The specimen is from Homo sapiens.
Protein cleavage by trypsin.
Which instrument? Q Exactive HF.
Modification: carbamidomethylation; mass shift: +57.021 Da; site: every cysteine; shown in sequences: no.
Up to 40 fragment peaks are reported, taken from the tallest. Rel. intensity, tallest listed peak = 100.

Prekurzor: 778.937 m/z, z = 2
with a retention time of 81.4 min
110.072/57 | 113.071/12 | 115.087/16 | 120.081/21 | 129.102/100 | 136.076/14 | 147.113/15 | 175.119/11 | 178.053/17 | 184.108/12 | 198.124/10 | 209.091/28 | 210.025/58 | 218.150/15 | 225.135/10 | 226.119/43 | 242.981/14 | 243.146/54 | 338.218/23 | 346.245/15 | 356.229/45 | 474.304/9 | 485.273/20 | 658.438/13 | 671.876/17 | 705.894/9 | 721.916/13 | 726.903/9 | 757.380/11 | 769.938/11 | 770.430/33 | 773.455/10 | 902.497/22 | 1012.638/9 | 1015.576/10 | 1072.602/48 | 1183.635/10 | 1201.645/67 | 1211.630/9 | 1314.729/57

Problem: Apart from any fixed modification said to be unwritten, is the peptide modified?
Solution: Negative.

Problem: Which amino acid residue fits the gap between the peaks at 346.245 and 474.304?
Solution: A gap of 128.059 fits glutamine (Q), residue mass 128.059.

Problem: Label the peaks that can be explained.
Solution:
- y1, 147.11
- y2, 218.15
- y3, 346.25
- y4, 474.30
- y7, 773.46
- y8, 902.50
- y9, 1015.58
- y10, 1072.60
- y11, 1201.65
- y12, 1314.73
- y13++, 721.92
- b2, 243.15
- b3, 356.23
- b4, 485.27
- b11, 1211.63
- y1-H2O, 129.10
- y11-H2O, 1183.64
- b2-H2O, 225.14
- b2-NH3, 226.12
- b3-H2O, 338.22
- precursor-H2O++, 769.94
- precursor-NH3++, 770.43

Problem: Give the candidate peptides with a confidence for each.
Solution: {"NKLEGLEDALQKAK": "99%"}